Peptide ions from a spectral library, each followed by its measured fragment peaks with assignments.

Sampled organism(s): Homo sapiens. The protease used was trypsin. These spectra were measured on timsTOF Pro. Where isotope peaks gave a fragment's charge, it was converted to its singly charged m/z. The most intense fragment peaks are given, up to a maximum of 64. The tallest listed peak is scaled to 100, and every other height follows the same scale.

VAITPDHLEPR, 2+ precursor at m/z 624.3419
1247.671|28 prec
1229.654|6
1157.612|3
1148.612|15 y10
1077.570|13 y9
1059.566|4 y9-H2O
1032.569|13
1027.557|2
1026.573|4
1005.542|5
1001.465|2
999.504|1
976.506|6 b9
964.483|17 y8
933.506|10
920.457|4
917.457|2
916.549|2
909.482|2
897.465|2
863.435|100 y7
849.432|2
846.420|3 y7-NH3
833.794|1
832.458|10
807.411|3
803.465|2
788.378|1
786.394|2
778.414|2
766.381|8 y6
746.414|4
731.401|3
690.362|7
651.355|26 y5
634.327|1 y5-NH3
619.322|7
597.324|2 b6
592.273|4 PDHLE internal
589.312|2
582.314|2
567.820|2
566.303|2
564.276|2
517.300|2
515.304|2
498.775|2
482.749|3 y8++
481.318|2
474.238|2 y8-NH3++
470.243|2
462.263|2
451.193|2 TPDH internal
408.196|2
401.211|3 y3
399.252|3
399.221|1
385.245|4 b4
380.189|2
358.170|2
350.149|2
319.138|2
286.173|5 AIT internal
272.167|6 y2
Assignment confidence: confident

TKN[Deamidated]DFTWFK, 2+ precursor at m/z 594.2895
1187.574|100 prec
1097.525|4
1086.520|31 y8
1070.505|17
1069.499|6 y8-NH3
1067.494|6
1041.470|13 b8
974.129|4
958.435|97 y7
940.429|7 y7-H2O
906.395|4
894.400|20 b7
890.412|5
844.408|16
843.399|7 y6
814.323|5
804.329|4
776.351|5
747.331|5
746.405|5
745.319|7
733.343|5
731.295|5
730.387|8
728.383|5 y5
708.325|7 b6
707.873|5
690.319|8 b6-H2O
682.334|8
678.120|5
665.258|12
664.301|5
647.253|12
645.372|7
628.280|7
585.284|21 prec-H2O++
581.316|11 y4
577.771|5
572.297|7
567.772|5
558.263|8
548.754|6
544.770|8
516.288|5
503.223|6
481.273|5
480.258|6 y3
479.181|7 N[Deamidated]DFT internal
474.231|6
463.170|11
460.195|11 b4
450.235|7
441.292|11
438.696|6 b7-H2O++
415.228|6
412.703|6
382.682|5
381.252|5
369.653|5
359.157|9 KN[Deamidated]D internal
343.104|5
321.152|5
300.118|7
230.147|4 b2
Assignment confidence: confident

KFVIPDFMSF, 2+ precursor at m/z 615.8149
1230.605|9
1068.572|9
1067.537|9
1065.551|23 b9
980.534|6
979.509|9
978.519|23 b8
976.593|11
975.585|10
974.594|23
950.523|9 a8
876.531|18
875.517|12
865.428|22
858.395|6
848.490|23
848.454|8
847.471|100 b7
838.390|6 y7-H2O
821.464|9
819.482|12 a7
803.480|6
776.486|6
773.420|9
743.311|51 y6
737.323|6
734.385|6
732.357|6
727.318|6
725.301|21 y6-H2O
702.420|6
700.402|47 b6
636.338|5
619.296|6
607.345|6
578.237|8
576.360|7
571.291|7
566.840|7
561.358|8
561.223|10
560.211|7
540.750|8
539.308|7
526.331|11
491.193|9 PDFM internal
488.323|77 b4
488.280|6
472.316|9
464.206|8
463.204|6
460.333|29
454.262|7
454.208|6
432.168|8
394.137|6
360.155|22 PDF internal
357.224|6 b3-H2O
332.166|7
330.178|6
315.171|10
270.348|11
253.116|13 y2
231.145|9
Assignment confidence: confident

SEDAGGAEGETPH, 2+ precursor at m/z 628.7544
1562.761|9
1451.717|5
1329.170|6
1308.167|13
1239.496|23
1040.429|15 y11
949.471|4
944.949|4
925.407|12 y10
920.948|4
884.799|3
854.366|100 y9
844.896|8
803.902|4
797.347|18 y8
788.313|5
783.899|4
759.341|4
753.312|4
744.874|5
740.321|12 y7
736.373|4
731.368|5
729.883|4
705.362|4
689.275|5
669.286|33 y6
648.324|11
647.853|4
647.312|9
646.962|4
638.333|4
590.281|8
588.224|6 b7
572.232|4
570.214|10 b7-H2O
556.256|4
541.249|10
540.244|8 y5
531.534|5
520.714|4 y11++
499.178|4 b6-H2O
480.454|4
475.652|5
471.188|5
461.241|6
460.153|4
451.154|5
442.245|5
432.234|5
413.234|4
403.148|12 b4
384.144|4
373.122|4
370.131|3
344.109|5
333.188|8
332.106|26 b3
295.138|5
278.154|4
262.128|4
253.128|5 y2
252.096|4
235.121|4 y2-H2O
Assignment confidence: confident

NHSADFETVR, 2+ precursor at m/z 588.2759
1801.983|3
1442.626|5
1175.536|100 prec
1174.589|65
1158.514|48
1156.459|10
1125.488|17
1086.519|5
1061.490|6 y9
1047.568|4
1028.487|9
964.419|21
949.407|5
936.441|3
934.424|4
924.444|60 y8
906.431|8 y8-H2O
899.396|4
891.468|5
890.465|4
884.333|5
883.358|5
849.390|3
837.408|20 y7
806.396|4
801.329|4 b7
793.383|3
790.386|8
770.433|3
766.365|9 y6
761.374|5
743.341|4
731.278|3
715.298|4
663.329|11
651.344|16 y5
639.313|4
625.249|4
622.262|13
584.267|5
579.278|21 prec-H2O++
573.756|5
571.244|22
570.753|22
569.731|4
562.244|14
550.755|7
540.785|6
514.721|3
493.756|5
462.237|4
454.151|4
443.241|3
400.707|4
385.216|8
371.192|3
363.176|3
313.148|3
291.113|4
284.175|3
275.188|3
274.162|4
252.105|9 b2
247.109|4
Assignment confidence: confident